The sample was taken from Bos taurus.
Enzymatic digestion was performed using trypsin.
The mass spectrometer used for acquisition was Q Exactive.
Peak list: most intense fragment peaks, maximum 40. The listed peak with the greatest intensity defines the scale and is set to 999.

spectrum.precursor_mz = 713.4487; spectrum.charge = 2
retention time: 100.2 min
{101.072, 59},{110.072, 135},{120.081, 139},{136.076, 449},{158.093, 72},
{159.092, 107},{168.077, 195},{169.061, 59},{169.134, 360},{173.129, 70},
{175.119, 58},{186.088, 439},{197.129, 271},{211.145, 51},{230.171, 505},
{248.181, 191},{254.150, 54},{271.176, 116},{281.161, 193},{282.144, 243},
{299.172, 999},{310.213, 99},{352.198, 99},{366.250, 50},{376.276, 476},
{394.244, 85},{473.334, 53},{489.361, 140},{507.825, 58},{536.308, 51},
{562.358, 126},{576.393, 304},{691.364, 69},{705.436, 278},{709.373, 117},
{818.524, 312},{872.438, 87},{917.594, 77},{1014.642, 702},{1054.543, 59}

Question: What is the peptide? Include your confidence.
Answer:
#1 QGLLPVLESLK(tmt)	99%

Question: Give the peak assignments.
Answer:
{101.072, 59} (a(1)),{110.072, 135} (n/a),{120.081, 139} (n/a),{136.076, 449} (n/a),{158.093, 72} (a(2)),
{159.092, 107} (n/a),{168.077, 195} (b(2)-H2O),{169.061, 59} (b(2)-NH3),{169.134, 360} (int PV-CO),{173.129, 70} (n/a),
{175.119, 58} (n/a),{186.088, 439} (b(2)),{197.129, 271} (int PV),{211.145, 51} (int LP),{230.171, 505} (whole tag),
{248.181, 191} (n/a),{254.150, 54} (n/a),{271.176, 116} (a(3)),{281.161, 193} (b(3)-H2O),{282.144, 243} (b(3)-NH3),
{299.172, 999} (b(3)),{310.213, 99} (int LPV),{352.198, 99} (n/a),{366.250, 50} (n/a),{376.276, 476} (y(1)),
{394.244, 85} (b(4)-H2O),{473.334, 53} (n/a),{489.361, 140} (y(2)),{507.825, 58} (y(7) 2+),{536.308, 51} (n/a),
{562.358, 126} (n/a),{576.393, 304} (y(3)),{691.364, 69} (n/a),{705.436, 278} (y(4)),{709.373, 117} (n/a),
{818.524, 312} (y(5)),{872.438, 87} (n/a),{917.594, 77} (y(6)),{1014.642, 702} (y(7)),{1054.543, 59} (n/a)

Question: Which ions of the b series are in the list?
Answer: b2 and b3.

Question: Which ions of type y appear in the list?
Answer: y1, y2, y3, y4, y5, y6 and y7.

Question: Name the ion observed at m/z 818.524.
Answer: m/z 818.524, ion y(5), the last 5 residues (LESLK), charge 1+.

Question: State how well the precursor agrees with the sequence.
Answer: With a calculated m/z of 713.4476, the error comes to +1.6 ppm.